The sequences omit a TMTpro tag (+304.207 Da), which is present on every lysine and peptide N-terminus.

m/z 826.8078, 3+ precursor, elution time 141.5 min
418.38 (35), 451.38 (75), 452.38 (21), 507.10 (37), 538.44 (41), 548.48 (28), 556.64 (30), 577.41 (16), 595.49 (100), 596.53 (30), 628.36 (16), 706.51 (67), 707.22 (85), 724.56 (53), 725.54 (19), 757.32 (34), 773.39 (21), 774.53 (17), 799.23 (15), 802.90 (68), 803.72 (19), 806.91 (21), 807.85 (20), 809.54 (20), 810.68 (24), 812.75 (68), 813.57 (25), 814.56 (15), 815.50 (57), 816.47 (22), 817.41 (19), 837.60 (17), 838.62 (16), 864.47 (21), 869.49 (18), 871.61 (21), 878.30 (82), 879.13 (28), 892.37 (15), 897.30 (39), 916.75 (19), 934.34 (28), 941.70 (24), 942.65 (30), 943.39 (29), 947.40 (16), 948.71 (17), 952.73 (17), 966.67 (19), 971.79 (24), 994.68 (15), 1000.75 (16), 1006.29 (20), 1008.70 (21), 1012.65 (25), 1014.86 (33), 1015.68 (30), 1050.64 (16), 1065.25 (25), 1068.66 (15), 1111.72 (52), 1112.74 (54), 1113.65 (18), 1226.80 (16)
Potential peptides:
1. IPIAEIAVNWTEIEGSK	99%
Mods: only the fixed ones
Formula: C101[13C]14H186N22[15N]4O33
Error: -0.4 ppm
Bond coverage: 11 of 16
Measured neutral mass: 2477.402 Da
Stretches of unproven order: P2-I6, N9-W10
Peak identities: 418.38: b1, 451.38: y1, 452.38: y1 isotope, 538.44: y2, 556.64: b8++, 577.41: y3-H2O, 595.49: y3, 596.53: y3 isotope, 706.51: b10++, 724.56: y4, 725.54: y4 isotope, 757.32: b11++, 812.75: b12-H2O++, 837.60: y5, 878.30: b13++, 941.70: b6, 942.65: b14++, 966.67: y6, 994.68: b7-H2O, 1012.65: b7, 1014.86: b16++, 1050.64: y7-NH3, 1111.72: b8

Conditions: The biological source of the sample is Homo sapiens. Experimental condition: strain: HEK293T; material: cultured cells; extract: AHA-labelled newly synthesized proteins, streptavidin enrichment. The digestion used trypsin. Acquisition: CID on Orbitrap Fusion Lumos. Fragments were measured at unit resolution, so match them within 0.5 m/z.